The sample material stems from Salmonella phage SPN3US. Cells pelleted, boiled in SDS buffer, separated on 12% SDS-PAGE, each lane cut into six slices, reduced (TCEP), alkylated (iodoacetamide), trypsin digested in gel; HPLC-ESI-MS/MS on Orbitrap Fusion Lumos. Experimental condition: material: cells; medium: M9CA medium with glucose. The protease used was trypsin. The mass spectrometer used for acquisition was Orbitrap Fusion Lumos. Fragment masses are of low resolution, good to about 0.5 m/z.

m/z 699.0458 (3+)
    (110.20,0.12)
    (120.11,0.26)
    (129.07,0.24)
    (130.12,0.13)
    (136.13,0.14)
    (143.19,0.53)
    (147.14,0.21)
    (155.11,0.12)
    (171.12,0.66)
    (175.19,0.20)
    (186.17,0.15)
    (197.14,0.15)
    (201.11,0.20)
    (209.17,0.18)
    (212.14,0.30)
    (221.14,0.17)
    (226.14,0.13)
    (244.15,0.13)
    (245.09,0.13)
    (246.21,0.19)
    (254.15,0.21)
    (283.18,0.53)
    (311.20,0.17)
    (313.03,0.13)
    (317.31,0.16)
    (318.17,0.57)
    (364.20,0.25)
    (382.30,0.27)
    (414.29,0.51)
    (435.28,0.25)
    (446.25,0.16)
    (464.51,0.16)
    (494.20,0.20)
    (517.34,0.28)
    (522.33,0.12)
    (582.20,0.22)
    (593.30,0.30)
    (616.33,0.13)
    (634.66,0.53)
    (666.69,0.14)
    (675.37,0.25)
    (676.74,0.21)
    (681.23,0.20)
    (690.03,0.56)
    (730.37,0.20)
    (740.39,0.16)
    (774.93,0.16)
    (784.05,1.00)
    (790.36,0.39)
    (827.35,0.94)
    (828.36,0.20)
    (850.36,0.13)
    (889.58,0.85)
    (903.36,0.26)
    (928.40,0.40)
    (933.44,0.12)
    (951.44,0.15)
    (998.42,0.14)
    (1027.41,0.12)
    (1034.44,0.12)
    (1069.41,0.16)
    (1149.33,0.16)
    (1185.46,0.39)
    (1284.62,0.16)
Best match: GLM(ox)PNPK(cam)VGTVTPNVAEAVK
Est. probability: 70%
Precursor neutral mass: 2094.116 Da
Assignments:
ion	m/z
y1	147.14
y2	246.21
y3	317.31
y4	446.25
y5	517.34
y6	616.33
y7	730.37
y8	827.35
y8^2	414.29
y9	928.40
y10	1027.41
y12	1185.46
y12^2	593.30
y13	1284.62
y15^2	784.05
y17^2	889.58
b2	171.12
b3	318.17
b12^2	634.66
b14^2	740.39
b15^2	790.36
y1-H2O	129.07
a2	143.19
y8 isotope	828.36